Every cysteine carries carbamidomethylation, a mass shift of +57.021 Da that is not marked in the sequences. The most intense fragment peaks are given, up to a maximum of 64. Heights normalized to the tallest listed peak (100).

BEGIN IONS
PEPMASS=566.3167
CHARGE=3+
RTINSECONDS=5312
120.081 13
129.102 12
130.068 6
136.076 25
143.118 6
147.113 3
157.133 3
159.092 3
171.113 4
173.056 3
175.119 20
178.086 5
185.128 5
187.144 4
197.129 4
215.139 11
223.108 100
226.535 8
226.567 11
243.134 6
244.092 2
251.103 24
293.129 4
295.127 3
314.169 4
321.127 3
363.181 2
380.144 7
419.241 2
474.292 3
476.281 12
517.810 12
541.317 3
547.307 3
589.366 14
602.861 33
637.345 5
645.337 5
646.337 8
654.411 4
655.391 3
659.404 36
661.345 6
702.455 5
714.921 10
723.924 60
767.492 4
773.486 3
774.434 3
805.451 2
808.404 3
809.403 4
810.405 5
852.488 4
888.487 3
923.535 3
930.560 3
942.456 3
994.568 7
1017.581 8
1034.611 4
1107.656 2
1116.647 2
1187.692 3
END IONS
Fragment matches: 175.119: y(1) +R, 474.292: y(7)^2, 1034.611: y(8) +S, 517.810: y(8)^2, 602.861: y(10)^2 +AV, 659.404: y(11)^2 +L, 723.924: y(12)^2 +E, 805.451: y(13)^2 +Y, 251.103: b(2) +SY, 380.144: b(3) +E, 541.317: y(4)-NH3, 654.411: y(5)-NH3, 767.492: y(6)-NH3, 930.560: y(7)-NH3, 1017.581: y(8)-NH3, 1116.647: y(9)-NH3, 1187.692: y(10)-NH3, 714.921: y(12)-H2O^2, 223.108: a(2), 143.118: AV-CO internal, 157.133: LA-CO internal, 171.113: AV internal, 185.128: LA internal, 215.139: EL-CO internal, 243.134: EL internal, 314.169: ELA internal, 136.076: Imm-Y
Rank 1: SYELAVSYLLNLRR 0.99
Mods: none | Elemental formula: C77H125N21O22 | Calculated mass: 1695.9308 Da | Precursor mass error: -1.5 ppm | Intensity explained: 67% | Backbone bonds with an ion: 7 of 13 | From protein: Protein translocase subunit SecA (secA, H9UDU6) | Protein positions: 810-823 | Taxon: Fervidobacterium pennivorans | Measured neutral mass: 1695.928 Da | Residues whose order the peaks leave open: A5-V6, Y8-R13
Likely also present: APLRETIAAAIITLSR, 3+, precursor 566.01. Ions: 476.281: y(4), 589.366: y(5), 702.455: y(6), 773.486: y(7), 852.488: b(8), 923.535: b(9), 994.568: b(10), 1107.656: b(11)

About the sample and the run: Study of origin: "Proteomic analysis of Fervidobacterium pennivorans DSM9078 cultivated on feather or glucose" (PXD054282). Species: Fervidobacterium pennivorans DSM 9078. Protease: trypsin. Instrument of acquisition: Orbitrap Exploris 480.